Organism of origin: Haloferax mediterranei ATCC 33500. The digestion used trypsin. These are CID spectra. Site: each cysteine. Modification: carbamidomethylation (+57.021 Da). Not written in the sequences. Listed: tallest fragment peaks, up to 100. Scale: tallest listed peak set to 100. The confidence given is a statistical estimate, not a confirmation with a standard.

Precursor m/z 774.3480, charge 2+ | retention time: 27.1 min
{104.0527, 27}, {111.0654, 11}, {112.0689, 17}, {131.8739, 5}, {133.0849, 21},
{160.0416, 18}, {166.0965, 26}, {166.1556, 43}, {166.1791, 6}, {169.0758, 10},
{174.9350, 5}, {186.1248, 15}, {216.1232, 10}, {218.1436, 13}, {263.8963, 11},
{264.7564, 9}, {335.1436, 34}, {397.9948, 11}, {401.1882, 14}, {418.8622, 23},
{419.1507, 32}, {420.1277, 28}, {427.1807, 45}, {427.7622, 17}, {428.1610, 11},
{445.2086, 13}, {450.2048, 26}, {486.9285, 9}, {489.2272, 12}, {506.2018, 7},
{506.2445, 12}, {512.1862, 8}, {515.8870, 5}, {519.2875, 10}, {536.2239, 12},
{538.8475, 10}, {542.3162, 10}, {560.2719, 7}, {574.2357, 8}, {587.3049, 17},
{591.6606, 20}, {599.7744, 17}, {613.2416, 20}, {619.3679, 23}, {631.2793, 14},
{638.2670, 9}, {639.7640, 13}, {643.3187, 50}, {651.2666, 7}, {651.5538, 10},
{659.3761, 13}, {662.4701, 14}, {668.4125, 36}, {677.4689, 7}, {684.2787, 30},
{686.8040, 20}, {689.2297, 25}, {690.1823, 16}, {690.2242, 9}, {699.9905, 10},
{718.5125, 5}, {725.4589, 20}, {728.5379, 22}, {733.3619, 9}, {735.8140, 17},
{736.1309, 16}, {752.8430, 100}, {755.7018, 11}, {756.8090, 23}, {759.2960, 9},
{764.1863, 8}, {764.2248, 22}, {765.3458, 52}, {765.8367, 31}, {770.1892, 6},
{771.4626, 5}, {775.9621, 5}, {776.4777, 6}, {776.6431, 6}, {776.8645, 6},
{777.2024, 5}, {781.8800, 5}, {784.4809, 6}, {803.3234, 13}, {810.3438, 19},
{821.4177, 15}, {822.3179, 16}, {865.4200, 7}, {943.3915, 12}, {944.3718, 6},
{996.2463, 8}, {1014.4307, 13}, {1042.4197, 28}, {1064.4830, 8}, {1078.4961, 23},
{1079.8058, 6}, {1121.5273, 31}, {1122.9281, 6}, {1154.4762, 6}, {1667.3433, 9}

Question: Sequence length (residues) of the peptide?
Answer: 13 residues long.

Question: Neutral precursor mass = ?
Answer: 1546.681 Da, where the mass equals 2 times (m/z − 1.00728).

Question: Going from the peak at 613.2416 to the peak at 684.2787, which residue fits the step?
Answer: Taking the difference yields 71.0371, in agreement with alanine (A), residue mass 71.0371.

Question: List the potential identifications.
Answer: TGMHGEAMQVK(carb)CR
Chance of being right: 90%

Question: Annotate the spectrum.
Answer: {"M immonium": 104.0527, "y2": 335.1436, "b4": 427.1807, "y3-NH3": 489.2272, "y3": 506.2445, "b6": 613.2416, "b7": 684.2787, "y11-NH3^2": 686.8040, "parent-H2O^2": 765.3458, "parent-NH3^2": 765.8367, "b9": 943.3915, "y8": 1064.4830, "y9": 1121.5273}

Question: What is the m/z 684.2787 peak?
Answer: m/z 684.2787 is identified as b7, representing the first 7 residues (TGMHGEA), charge 1+.

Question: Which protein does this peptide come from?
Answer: Small ribosomal subunit protein eS28 (rps28E, I3R866), residues 22 to 34.

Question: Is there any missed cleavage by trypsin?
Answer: No missed cleavages.

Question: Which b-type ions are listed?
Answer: b4, b6, b7 and b9.